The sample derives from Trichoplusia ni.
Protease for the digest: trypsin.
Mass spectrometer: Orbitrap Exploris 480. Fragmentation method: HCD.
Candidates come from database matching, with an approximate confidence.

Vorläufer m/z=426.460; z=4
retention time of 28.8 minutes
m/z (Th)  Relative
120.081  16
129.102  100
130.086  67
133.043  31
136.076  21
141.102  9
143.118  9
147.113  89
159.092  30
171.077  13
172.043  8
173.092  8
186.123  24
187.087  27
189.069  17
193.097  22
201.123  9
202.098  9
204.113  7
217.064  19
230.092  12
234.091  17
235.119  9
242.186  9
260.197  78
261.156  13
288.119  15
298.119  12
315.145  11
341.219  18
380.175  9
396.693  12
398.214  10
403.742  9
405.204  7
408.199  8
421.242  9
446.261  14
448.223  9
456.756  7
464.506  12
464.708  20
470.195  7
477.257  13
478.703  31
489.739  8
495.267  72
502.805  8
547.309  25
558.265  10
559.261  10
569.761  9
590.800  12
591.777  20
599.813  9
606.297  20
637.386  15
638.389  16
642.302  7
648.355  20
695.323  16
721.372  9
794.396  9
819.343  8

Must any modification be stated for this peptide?
Yes; carbamidomethylation on C1.

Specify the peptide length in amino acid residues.
15 residues.

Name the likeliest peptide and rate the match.
C[Carbamidomethyl]TGDQTRHVTTADLK (confidence 0.99)

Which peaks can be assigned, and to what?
{"y1-H2O": 129.102, "y1-NH3": 130.086, "a1": 133.043, "y1": 147.113, "a2": 234.091, "y2-H2O": 242.186, "y2": 260.197, "int(TAD)": 288.119, "y4": 446.261, "b8-NH3^2+": 470.195, "b8^2+": 478.703, "y5": 547.309, "b10-H2O^2+": 569.761, "y6": 648.355, "y13^2+": 721.372, "b7": 819.343}

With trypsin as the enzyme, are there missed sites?
1, after R7.

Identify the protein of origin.
DNA-directed RNA polymerase II subunit RPB3 (LOC113504974, A0A7E5WR91), residues 107 to 121.

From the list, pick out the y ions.
y1, y2, y4, y5, y6 and y13.